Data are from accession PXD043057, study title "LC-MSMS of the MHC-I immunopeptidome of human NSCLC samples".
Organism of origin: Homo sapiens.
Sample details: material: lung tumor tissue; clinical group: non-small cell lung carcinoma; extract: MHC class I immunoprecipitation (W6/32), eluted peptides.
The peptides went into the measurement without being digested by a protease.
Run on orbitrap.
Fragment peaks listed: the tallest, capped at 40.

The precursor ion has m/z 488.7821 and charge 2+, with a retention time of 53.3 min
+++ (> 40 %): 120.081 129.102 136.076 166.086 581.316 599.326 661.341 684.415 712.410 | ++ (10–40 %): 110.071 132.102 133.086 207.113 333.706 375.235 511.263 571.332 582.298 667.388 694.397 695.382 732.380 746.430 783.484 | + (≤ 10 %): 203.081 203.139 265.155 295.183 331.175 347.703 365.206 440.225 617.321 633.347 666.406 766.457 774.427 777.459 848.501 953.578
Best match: QATRAALVF (very high, 99%)
Modified residues: none
Molecular formula: C44H73N13O12
Calculated mass: 975.5502 Da
Error: -0.5 ppm
Explained intensity: 57%
Bonds covered: 5 of 8
Taxon: Homo sapiens
Observed mass: 975.550 Da
Stretches of unproven order: T3-A6
Fragment assignments:
* 166.09 = y1
* 265.16 = y2
* 777.46 = y7
* 848.50 = y8
* 599.33 = b6
* 712.41 = b7
* 440.23 = b4-NH3
* 511.26 = b5-NH3
* 581.32 = b6-H2O
* 582.30 = b6-NH3
* 694.40 = b7-H2O
* 695.38 = b7-NH3
* 347.70 = b7-H2O(2+)
* 571.33 = a6
* 684.42 = a7
* 120.08 = F immonium